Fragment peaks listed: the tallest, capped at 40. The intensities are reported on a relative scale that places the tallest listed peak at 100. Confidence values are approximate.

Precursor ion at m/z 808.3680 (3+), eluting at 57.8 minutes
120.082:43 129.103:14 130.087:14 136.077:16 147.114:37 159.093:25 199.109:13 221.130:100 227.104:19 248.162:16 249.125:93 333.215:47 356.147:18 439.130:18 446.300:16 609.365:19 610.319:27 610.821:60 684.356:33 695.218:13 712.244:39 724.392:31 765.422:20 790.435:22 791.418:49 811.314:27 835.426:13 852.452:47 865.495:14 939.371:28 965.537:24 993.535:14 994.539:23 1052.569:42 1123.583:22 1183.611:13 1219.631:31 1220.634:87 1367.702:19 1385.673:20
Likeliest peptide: WSC(+57.02)YDVQVSDMSLQDYISVK
Confidence in the match: high
Elemental formula: C106H159N25O36S2; Calculated monoisotopic mass: 2422.0821 Da; Share of listed intensity explained: 40%; Backbone bonds with an ion: 13 of 19; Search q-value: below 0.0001; Observed mass: 2422.082 Da
Fragment annotation:
y1	147.114
y3	333.215
y4	446.300
y5	609.365
y6	724.392
y7	852.452
y8	965.537
y9	1052.569
y10	1183.611
y12	1385.673
b5	712.244
b6	811.314
b7	939.371
y1-18	129.103
y1-17	130.087
y7-17	835.426
int C(+57.02)YD	439.130
imm. Y	136.077
imm. W	159.093

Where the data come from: Sample origin: Trichoplusia ni. The sample: strain: High Five cells; material: purified recombinant human UBR4/KCMF1/CALM1 complex with copurified insect proteins; extract: HisTrap affinity and size-exclusion purification. Protein cleavage by trypsin. Peptides were fragmented with HCD and the spectra were recorded on Orbitrap Exploris 480.